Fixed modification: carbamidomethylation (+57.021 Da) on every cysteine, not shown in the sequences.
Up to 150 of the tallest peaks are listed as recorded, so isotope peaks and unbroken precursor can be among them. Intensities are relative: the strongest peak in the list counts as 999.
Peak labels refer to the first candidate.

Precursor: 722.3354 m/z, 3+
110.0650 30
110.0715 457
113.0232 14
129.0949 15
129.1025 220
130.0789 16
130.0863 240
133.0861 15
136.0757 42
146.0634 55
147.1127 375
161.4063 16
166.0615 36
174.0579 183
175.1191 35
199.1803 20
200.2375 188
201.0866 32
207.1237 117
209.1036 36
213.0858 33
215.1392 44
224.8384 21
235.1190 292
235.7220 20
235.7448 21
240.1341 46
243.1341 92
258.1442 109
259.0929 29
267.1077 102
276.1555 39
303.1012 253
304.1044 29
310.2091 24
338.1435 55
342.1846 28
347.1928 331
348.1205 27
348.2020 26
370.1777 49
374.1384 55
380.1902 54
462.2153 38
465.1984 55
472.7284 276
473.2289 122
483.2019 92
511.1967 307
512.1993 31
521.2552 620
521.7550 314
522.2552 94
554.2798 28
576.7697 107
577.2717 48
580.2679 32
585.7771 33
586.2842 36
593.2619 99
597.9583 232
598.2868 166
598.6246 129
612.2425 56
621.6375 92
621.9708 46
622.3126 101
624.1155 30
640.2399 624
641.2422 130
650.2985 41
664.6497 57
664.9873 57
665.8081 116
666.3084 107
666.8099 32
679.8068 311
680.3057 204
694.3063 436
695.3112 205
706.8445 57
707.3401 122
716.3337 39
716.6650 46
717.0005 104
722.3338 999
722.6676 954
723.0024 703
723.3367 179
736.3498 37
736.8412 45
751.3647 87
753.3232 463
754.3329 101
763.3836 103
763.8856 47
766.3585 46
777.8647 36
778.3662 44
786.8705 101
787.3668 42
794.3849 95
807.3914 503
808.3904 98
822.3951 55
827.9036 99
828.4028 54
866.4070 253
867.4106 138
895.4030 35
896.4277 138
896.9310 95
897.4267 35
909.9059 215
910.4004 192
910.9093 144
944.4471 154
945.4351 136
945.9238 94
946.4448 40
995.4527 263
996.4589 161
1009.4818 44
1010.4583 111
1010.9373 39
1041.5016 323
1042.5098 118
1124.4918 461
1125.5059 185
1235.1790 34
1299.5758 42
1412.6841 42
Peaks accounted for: 147.1127 is y1+, 276.1555 is y2+, 347.1928 is y3+, 462.2153 is y4+, 593.2619 is y5+, 694.3063 is y6+, 807.3914 is y7+, 944.4471 is y8+, 472.7284 is y8++, 1041.5016 is y9+, 521.2552 is y9++, 585.7771 is y10++, 650.2985 is y11++, 1412.6841 is y12+, 706.8445 is y12++, 763.3836 is y13++, 827.9036 is y14++, 896.4277 is y15++, 597.9583 is y15+++, 621.6375 is y16+++, 664.6497 is y17+++, 174.0579 is b1+, 303.1012 is b2+, 374.1384 is b3+, 511.1967 is b4+, 640.2399 is b5+, 753.3232 is b6+, 866.4070 is b7+, 995.4527 is b8+, 1124.4918 is b9+, 679.8068 is b11++, 736.3498 is b12++, 786.8705 is b13++, 909.9059 is b15++, 129.1025 is y1-H2O+, 130.0863 is y1-NH3+, 258.1442 is y2-H2O+, 576.7697 is y10-H2O++, 777.8647 is b13-H2O++, 146.0634 is a1+, 483.2019 is a4+, 612.2425 is a5+, 716.3337 is parent-H2O+++, 722.3338 is parent+++, 201.0866 is internal-EA, 207.1237 is internal-PH-CO, 209.1036 is internal-AH, 215.1392 is internal-IT, 235.1190 is internal-PH, 243.1341 is internal-EI, 259.0929 is internal-EE, 267.1077 is internal-HE, 338.1435 is internal-EAH, 348.1205 is internal-TMD, 348.2020 is internal-PHI, 380.1902 is internal-HEI, 110.0715 is H immonium, 304.1044 is b2+ isotope, 473.2289 is y8++ isotope, 512.1993 is b4+ isotope, 521.7550 is y9++ isotope, 522.2552 is y9++ 2nd isotope, 577.2717 is y10-H2O++ isotope, 586.2842 is y10++ isotope, 621.9708 is y16+++ isotope, 641.2422 is b5+ isotope, 664.9873 is y17+++ isotope, 680.3057 is b11++ isotope, 695.3112 is y6+ isotope, 716.6650 is parent-H2O+++ isotope, 717.0005 is parent-H2O+++ 2nd isotope, 722.6676 is parent+++ isotope, 723.0024 is parent+++ 2nd isotope, 723.3367 is parent+++ 3rd isotope, 754.3329 is b6+ isotope, 763.8856 is y13++ isotope, 778.3662 is b13-H2O++ isotope, 787.3668 is b13++ isotope, 808.3904 is y7+ isotope, 828.4028 is y14++ isotope, 867.4106 is b7+ isotope, 896.9310 is y15++ isotope, 897.4267 is y15++ 2nd isotope, 910.4004 is b15++ isotope, 910.9093 is b15++ 2nd isotope, 996.4589 is b8+ isotope, 1042.5098 is y9+ isotope
ID: (+42.01)-MEAHEIIEEPHITMDAEK
Certainty: confident, 99%
Also possible: none found
Modified residues: acetylation on the N-terminus; Elemental formula: C92H145N23O33S2; Calculated mass: 2163.9817 Da; Precursor error: +1.3 ppm; Protein match: Protein FAM221B (FAM221B, A6H8Z2); Order taken from the database: none

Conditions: The sample comes from Homo sapiens. The protease here was trypsin. The data were collected using HCD fragmentation.